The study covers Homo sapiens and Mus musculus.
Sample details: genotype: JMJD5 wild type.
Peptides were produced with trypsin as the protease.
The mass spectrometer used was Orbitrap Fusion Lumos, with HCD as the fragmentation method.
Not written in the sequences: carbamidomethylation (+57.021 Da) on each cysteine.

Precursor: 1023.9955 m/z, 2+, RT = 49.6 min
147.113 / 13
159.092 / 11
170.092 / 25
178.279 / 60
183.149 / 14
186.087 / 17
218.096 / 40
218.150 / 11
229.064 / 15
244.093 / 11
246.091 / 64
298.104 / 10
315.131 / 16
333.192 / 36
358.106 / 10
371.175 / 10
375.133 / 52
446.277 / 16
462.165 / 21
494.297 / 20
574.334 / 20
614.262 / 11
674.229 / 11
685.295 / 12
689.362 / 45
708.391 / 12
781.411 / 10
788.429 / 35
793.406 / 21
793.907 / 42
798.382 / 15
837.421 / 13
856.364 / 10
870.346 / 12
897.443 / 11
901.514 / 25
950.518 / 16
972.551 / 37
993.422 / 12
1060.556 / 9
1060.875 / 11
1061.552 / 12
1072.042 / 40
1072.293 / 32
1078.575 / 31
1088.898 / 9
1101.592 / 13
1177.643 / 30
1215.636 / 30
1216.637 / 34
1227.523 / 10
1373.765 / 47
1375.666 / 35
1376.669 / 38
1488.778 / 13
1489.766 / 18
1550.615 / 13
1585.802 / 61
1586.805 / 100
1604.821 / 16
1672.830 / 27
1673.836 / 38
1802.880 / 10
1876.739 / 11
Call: ANEEDDPVVQEIDVYLAK - very high, 99%
Theoretical neutral mass: 2045.9793 Da | Precursor mass error: -1.4 ppm | Protein's organism: Homo sapiens | Observed mass: 2045.976 Da
Peaks accounted for: {"147.113": "y1", "218.150": "y2", "494.297": "y4", "708.391": "y6", "950.518": "y8", "1078.575": "y9", "1177.643": "y10", "1373.765": "y12", "186.087": "b2", "315.131": "b3", "674.229": "b6", "870.346": "b8", "1061.552": "y9-NH3", "1585.802": "y14-H2O", "1586.805": "y14-NH3", "793.406": "y14-H2O++", "793.907": "y14-NH3++", "298.104": "b3-NH3"}